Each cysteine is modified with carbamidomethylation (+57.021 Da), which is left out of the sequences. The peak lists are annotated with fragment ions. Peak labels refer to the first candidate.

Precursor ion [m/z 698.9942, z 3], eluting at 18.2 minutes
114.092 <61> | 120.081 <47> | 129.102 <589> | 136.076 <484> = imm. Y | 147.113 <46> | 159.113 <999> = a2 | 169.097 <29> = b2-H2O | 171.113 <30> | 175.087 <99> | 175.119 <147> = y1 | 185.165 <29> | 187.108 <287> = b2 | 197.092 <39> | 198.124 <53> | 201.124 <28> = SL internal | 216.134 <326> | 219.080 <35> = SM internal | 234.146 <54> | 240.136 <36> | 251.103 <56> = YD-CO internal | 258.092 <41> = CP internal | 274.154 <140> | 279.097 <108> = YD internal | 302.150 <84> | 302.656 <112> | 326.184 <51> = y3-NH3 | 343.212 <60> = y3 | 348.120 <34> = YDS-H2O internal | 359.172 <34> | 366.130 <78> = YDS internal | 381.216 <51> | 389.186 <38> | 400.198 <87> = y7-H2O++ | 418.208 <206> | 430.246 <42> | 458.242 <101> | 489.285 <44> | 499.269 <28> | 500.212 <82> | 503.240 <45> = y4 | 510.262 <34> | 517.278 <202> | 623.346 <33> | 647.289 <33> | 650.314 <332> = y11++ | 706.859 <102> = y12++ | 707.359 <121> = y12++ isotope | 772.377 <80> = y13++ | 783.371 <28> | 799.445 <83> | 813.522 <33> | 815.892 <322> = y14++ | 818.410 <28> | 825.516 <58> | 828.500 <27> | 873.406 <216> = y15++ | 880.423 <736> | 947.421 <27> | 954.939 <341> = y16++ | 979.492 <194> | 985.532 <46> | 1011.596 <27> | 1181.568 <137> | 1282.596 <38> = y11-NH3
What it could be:
1. SVYDSMLPNRDNSLCPAR (99%)
Mods: only the fixed ones
Elemental formula: C86H139N27O30S2
Theoretical neutral mass: 2093.9623 Da
Mass error: -0.7 ppm
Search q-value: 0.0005
Source protein: chitinase (LOC100829018, I1I5T0)
Position in protein: 31-48
Taxon: Brachypodium distachyon
Neutral mass: 2093.961 Da

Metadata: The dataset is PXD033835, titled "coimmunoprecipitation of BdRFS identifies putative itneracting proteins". Sample origin: Brachypodium distachyon. Conditions of this sample: material: leaf; health: healthy; extract: co-immunoprecipitation eluate, in-gel trypsin digest. Enzyme: trypsin. Acquired on Q Exactive HF with HCD.